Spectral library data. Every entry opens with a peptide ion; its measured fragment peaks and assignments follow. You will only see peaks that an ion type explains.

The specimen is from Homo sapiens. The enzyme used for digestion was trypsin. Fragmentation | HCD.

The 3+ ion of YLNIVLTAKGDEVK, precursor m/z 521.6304
129.1022|50 "y1-H2O+"
136.0756|100 "immonium Y"
147.1128|17 "y1+"
200.1393|32 "int AK"
228.1342|25 "int LN"
228.1705|6 "y2-H2O+"
246.1812|6 "y2+"
249.1597|36 "a2+"
277.1546|6 "b2+"
327.2023|8 "int NIV"
341.2180|4 "int LNI"
391.1986|3 "b3+"
424.2294|3 "y8++"
480.7718|5 "y9++"
530.3051|7 "y10++"
547.2719|6 "y5+"
643.8691|5 "y12++"
675.3674|5 "y6+"
746.4041|8 "y7+"
847.4517|16 "y8+"
942.5237|2 "y9-H2O+"
960.5359|19 "y9+"
1059.6051|15 "y10+"
1172.6870|1 "y11+"
Certainty: 0.99

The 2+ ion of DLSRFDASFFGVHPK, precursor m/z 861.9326
110.0712|100 "immonium H"
120.0807|18 "immonium F"
129.1022|15 "y1-H2O+"
147.1128|9 "y1+"
201.1234|7 "a2+"
226.1549|12 "y2-H2O+"
229.1180|2 "b2+"
235.1191|9 "int HP"
244.1655|60 "y2+"
294.1562|2 "int GVH"
316.1500|1 "b3+"
363.2141|7 "y3-H2O+"
381.2244|18 "y3+"
472.2512|3 "b4+"
511.2406|1 "b9-H2O++"
537.3137|3 "y5+"
593.7804|2 "b10++"
619.3209|2 "b5+"
622.2909|5 "b11++"
684.3824|2 "y6+"
734.3458|14 "b6+"
740.3537|27 "b13++"
804.4196|15 "y14++"
852.9285|11 "parent-H2O++"
892.4158|5 "b8+"
918.4824|2 "y8+"
989.5209|7 "y9+"
1011.4918|2 "a9+"
1039.4845|11 "b9+"
1104.5551|2 "y10+"
1158.5548|3 "a10+"
1186.5533|6 "b10+"
1215.5748|1 "a11+"
1243.5753|32 "b11+"
1251.6174|4 "y11+"
1314.6486|44 "a12+"
1325.6171|2 "b12-NH3+"
1342.6422|81 "b12+"
1451.7079|15 "a13+"
1462.6759|2 "b13-NH3+"
1479.7019|43 "b13+"
Certainty: 0.99

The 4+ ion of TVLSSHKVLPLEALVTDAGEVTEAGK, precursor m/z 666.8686
110.0713|22 "immonium H"
129.1023|43 "y1-H2O+"
173.1285|61 "a2+"
185.1649|100 "int VL-CO"
201.1234|48 "b2+"
204.1344|17 "y2+"
211.1441|14 "int LP"
213.1598|44 "int VL"
217.0820|15 "int TD"
275.1715|34 "y3+"
314.2070|7 "b3+"
340.1863|15 "int PLE"
386.2037|7 "y4-H2O+"
404.2140|15 "y4+"
411.2238|14 "int PLEA"
459.2687|5 "b13+++"
505.2620|49 "y5+"
524.3090|8 "int PLEAL"
604.3305|44 "y6+"
688.4009|78 "b13++"
733.3707|18 "y7+"
744.9424|48 "b14++"
790.3939|57 "y8+"
852.4947|8 "b8+"
861.4316|18 "y9+"
902.5165|14 "b17++"
965.5800|22 "b9+"
976.4582|16 "y10+"
1077.5070|16 "y11+"
1304.7599|3 "b12+"
1375.7921|5 "b13+"
1376.7981|5 "b13+ M+1"
1488.8876|3 "b14+"
Certainty: 0.99

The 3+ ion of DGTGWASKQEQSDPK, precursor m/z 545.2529
129.1021|36 "y1-H2O+"
145.0607|6 "a2+"
147.1127|16 "y1+"
159.0915|16 "immonium W"
173.0555|8 "b2+"
226.1549|13 "y2-H2O+"
244.1081|8 "int GW"
244.1654|100 "y2+"
313.1139|8 "b4-H2O+"
315.1447|2 "int GWA"
331.1245|3 "b4+"
345.1556|2 "int TGW"
415.2289|2 "int ASKQ"
446.2273|2 "y4+"
480.2440|1 "y8++"
499.1931|2 "b5-H2O+"
559.2776|6 "y10++"
652.3172|3 "y11++"
680.8278|5 "y12++"
681.3310|6 "y12++ M+1"
703.3242|3 "y6+"
731.3526|2 "y13++"
831.3835|6 "y7+"
959.4808|2 "y8+"
1042.4602|1 "b10-H2O+"
1043.4491|2 "b10-NH3+"
1046.5110|3 "y9+"
1060.4674|4 "b10+"
Certainty: 0.99